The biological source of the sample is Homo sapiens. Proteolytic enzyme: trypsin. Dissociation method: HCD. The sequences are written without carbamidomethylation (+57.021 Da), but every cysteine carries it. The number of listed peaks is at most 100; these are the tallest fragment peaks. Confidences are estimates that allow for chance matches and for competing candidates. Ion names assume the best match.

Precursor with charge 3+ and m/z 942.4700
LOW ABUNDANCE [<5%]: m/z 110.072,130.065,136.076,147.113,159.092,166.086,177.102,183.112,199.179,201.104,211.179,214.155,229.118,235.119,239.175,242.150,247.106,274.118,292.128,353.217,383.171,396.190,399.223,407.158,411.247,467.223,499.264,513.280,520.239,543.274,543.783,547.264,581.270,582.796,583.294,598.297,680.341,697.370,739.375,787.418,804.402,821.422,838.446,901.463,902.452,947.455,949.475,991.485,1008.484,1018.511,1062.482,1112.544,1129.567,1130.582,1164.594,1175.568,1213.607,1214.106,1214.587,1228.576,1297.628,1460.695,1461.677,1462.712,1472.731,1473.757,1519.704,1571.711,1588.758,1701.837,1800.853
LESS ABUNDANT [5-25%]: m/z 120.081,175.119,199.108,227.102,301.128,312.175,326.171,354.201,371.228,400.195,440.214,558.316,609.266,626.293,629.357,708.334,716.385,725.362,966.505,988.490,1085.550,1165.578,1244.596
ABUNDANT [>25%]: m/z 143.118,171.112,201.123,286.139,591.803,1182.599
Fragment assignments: 175.119 y1, 312.175 y2, 411.247 y3, 558.316 y4, 629.357 y5, 716.385 y6, 787.418 y7, 901.463 y8, 988.490 y9, 1085.550 y10, 543.274 y10 2+, 1182.599 y11, 591.803 y11 2+, 1297.628 y12, 1460.695 y13, 1588.758 y14, 1701.837 y15, 1213.607 y21 2+, 171.112 b2, 286.139 b3, 399.223 b4, 1164.594 y11-H2O, 1165.578 y11-NH3, 582.796 y11-H2O 2+, 583.294 y11-NH3 2+, 1571.711 y14-NH3, 143.118 a2, 371.228 a4, 199.108 PE-CO internal, 201.123 ID-CO internal, 214.155 LQ-CO internal, 227.102 PE internal, 229.118 ID internal, 242.150 LQ internal, 292.128 QY internal, 301.128 NW internal, 326.171 DIP internal, 396.190 PPSN internal, 400.195 VNW internal, 407.158 QYD internal, 440.214 PEVN internal, 467.223 PPSNA internal, 499.264 VNWV internal, 513.280 NWVL internal, 520.239 LQYD internal, 626.293 PEVNW internal, 725.362 PEVNWV internal, 110.072 immonium H, 120.081 immonium F, 136.076 immonium Y, 159.092 immonium W, 1214.106 y21 2+ isotope
Putative peptide: GIDIPEVNWVLQYDPPSNASAFVHR isolated at M+1
Confidence: fairly high, 85%
Runners-up: GIDIPEVN(+0.98)WVLQYDPPSNASAFVHR [very low, 5%]
A deamidated peptide is hard to tell from a heavier isotope of the unmodified one.
Mods: none
Share of listed intensity explained: 83%
Backbone bonds with an ion: 18 of 24
Organism: Homo sapiens
Neutral mass: 2824.388 Da (M+1 peak)
Order taken from the database: G1-I2, P5-V10